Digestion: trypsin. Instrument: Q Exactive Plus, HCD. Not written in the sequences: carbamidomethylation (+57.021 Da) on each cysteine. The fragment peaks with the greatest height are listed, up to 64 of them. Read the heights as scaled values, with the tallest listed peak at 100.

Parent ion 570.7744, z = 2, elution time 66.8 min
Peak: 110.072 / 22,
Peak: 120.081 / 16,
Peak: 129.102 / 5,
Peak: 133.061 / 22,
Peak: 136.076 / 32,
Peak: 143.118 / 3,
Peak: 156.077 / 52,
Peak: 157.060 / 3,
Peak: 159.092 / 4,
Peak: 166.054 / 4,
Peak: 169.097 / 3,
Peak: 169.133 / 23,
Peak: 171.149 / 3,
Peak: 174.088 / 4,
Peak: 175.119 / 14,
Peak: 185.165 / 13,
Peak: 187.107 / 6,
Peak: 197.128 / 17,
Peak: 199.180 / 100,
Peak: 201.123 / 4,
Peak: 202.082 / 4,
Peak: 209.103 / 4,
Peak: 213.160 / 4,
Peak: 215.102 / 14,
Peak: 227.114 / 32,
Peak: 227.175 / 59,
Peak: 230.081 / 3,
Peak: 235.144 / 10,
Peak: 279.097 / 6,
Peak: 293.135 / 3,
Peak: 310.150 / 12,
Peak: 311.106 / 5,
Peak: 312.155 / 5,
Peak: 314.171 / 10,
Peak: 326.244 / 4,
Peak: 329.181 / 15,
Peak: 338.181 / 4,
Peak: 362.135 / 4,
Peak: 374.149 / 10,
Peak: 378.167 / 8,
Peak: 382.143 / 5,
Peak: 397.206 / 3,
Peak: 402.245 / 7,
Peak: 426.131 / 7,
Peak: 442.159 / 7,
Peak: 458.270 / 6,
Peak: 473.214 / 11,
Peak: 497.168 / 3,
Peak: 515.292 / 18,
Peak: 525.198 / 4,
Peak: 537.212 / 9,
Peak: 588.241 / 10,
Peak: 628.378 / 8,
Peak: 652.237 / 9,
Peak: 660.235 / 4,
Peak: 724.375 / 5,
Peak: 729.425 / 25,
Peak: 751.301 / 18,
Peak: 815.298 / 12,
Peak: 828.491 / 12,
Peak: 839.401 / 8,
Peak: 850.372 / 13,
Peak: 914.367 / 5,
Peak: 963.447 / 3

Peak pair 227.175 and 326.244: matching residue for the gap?
Peak-to-peak difference 99.069; matches valine (V), residue mass 99.068.

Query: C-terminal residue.
Histidine, written H.

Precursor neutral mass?
It is 1139.534 Da, since (m/z − 1.00728) × 2 gives that value.

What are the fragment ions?
110.072: imm H | 136.076: imm Y | 156.077: y1 | 185.165: internal-LV-CO | 199.180: a2 | 209.103: y2-H2O | 213.160: internal-LV | 227.114: y2 | 227.175: b2 | 279.097: internal-YD | 310.150: y3-CH4SO | 311.106: internal-YM[+15.9949] | 326.244: b3 | 374.149: y3 | 378.167: internal-VYD | 382.143: internal-YM[+15.9949]A | 426.131: internal-DYM[+15.9949] | 442.159: internal-YDY | 473.214: y4-CH4SO | 497.168: internal-DYM[+15.9949]A | 537.212: y4 | 588.241: y5-CH4SO | 652.237: y5 | 751.301: y6-CH4SO | 815.298: y6 | 850.372: y7-CH4SO | 914.367: y7

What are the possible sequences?
* ILVYDYM[+15.9949]AH [high]

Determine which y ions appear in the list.
y1, y2, y3, y4, y5, y6 and y7.

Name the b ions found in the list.
b2 and b3.